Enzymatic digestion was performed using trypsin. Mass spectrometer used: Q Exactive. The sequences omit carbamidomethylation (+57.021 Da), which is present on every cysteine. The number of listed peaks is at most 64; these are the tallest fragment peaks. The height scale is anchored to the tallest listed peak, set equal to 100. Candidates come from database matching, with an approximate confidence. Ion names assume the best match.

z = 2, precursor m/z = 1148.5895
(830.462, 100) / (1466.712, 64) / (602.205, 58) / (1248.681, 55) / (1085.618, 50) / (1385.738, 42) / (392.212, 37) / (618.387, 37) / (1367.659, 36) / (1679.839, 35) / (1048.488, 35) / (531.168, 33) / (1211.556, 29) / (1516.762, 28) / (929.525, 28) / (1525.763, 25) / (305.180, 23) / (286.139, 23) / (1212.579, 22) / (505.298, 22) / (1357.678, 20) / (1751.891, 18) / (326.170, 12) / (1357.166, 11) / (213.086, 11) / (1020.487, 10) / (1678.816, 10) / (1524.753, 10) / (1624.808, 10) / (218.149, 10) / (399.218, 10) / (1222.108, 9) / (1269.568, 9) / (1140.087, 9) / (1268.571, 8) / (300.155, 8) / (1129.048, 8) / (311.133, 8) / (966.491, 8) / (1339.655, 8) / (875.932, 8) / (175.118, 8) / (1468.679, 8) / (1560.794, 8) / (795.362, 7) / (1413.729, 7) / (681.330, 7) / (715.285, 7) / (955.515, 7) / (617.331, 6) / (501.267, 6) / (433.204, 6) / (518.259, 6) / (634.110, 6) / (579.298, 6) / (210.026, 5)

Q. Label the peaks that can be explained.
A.
213.086 → internal-PD
218.149 → y2
286.139 → b3
300.155 → internal-GEL
305.180 → y3
326.170 → internal-PDI
392.212 → y4
399.218 → b4
505.298 → y5
617.331 → b6
618.387 → y6
830.462 → y8
875.932 → y16++
929.525 → y9
1048.488 → b9
1085.618 → y11
1140.087 → parent-NH3++
1211.556 → b10
1248.681 → y12
1268.571 → b11
1269.568 → b11 iso1
1339.655 → a12
1367.659 → b12
1385.738 → y13
1466.712 → b13
1516.762 → y14
1678.816 → b15
1679.839 → y15

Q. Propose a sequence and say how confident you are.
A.
#1 VGELFAYMHYGVVPDILSSAK (99%)

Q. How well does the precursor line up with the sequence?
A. Using the theoretical m/z of 1148.5877, one obtains an error of +1.5 ppm.